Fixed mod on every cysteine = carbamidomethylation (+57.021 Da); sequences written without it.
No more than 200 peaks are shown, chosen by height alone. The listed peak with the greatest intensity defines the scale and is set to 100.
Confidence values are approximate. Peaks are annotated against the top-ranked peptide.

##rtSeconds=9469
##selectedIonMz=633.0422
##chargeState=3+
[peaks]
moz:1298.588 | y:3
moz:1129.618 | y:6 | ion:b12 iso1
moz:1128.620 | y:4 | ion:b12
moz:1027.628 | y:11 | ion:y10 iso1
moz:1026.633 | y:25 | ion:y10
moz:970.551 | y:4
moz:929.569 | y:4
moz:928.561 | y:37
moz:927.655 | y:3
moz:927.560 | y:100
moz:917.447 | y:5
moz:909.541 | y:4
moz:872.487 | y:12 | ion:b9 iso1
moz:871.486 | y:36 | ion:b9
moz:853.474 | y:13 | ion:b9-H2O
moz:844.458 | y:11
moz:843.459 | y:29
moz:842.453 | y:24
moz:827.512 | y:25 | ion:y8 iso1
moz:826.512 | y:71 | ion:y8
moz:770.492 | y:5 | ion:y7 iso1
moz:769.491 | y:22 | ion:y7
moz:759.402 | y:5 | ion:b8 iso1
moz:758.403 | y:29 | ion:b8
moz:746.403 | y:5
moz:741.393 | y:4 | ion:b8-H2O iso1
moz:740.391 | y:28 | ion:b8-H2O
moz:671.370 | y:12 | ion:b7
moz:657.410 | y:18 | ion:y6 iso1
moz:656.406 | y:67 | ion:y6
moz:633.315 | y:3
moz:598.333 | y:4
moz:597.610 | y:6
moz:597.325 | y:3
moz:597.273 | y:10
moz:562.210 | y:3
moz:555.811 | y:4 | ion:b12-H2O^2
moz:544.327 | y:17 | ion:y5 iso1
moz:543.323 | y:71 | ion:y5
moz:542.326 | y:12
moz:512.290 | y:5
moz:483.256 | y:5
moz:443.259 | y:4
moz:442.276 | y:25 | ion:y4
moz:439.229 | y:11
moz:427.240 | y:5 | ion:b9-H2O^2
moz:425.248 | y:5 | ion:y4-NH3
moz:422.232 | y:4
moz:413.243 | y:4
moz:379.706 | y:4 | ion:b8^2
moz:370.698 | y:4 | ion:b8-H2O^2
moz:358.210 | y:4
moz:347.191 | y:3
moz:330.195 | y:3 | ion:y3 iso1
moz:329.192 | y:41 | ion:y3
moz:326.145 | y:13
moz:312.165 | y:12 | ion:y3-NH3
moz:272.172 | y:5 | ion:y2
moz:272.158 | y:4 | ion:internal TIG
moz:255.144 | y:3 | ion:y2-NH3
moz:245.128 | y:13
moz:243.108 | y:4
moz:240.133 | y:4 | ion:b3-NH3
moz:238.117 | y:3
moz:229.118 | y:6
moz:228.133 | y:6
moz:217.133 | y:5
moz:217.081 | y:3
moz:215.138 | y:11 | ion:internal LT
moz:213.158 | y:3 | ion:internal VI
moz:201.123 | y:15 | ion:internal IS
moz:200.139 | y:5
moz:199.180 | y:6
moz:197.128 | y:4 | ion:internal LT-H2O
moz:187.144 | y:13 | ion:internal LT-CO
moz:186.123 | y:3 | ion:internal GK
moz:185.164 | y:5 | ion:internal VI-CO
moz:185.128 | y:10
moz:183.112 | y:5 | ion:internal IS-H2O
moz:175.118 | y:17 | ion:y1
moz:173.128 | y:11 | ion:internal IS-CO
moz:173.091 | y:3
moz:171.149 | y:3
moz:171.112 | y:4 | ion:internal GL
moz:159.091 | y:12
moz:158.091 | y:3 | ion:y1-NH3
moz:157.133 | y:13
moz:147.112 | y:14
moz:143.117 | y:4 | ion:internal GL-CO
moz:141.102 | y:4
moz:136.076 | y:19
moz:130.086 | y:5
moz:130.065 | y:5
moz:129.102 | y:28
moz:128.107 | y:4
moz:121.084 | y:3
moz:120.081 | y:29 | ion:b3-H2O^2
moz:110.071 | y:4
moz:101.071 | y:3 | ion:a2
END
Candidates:
1) AGKDVISSLISGLLTIGPR (prob. 98%)
Chemical formula: C84H149N23O26
Theoretical neutral mass: 1896.1044 Da
Intensity explained: 59%
Order not fixed by the main ion series: A1-S7, I10-S11

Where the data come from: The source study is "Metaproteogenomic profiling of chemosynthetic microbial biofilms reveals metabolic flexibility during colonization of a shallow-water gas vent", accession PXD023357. Proteins extracted in Laemmli buffer with DTT, sonication, 95 °C, then urea; SDS-PAGE in-gel tryptic digest; label-free nanoLC-MS/MS on C18 with Q Exactive HF, data-dependent top-20 HCD; X!Tandem search against metagenomes. Conditions of this sample: organism: microbial mat metagenome (Epsilon- and Gammaproteobacteria); material: filamentous microbial biofilm; setting: shallow-water marine gas vent, about 3 m depth; extract: total protein, Laemmli buffer and urea, in-gel trypsin digest; method: label-free nanoLC-MS/MS, C18, Q Exactive HF, data-dependent acquisition. Digestion: trypsin.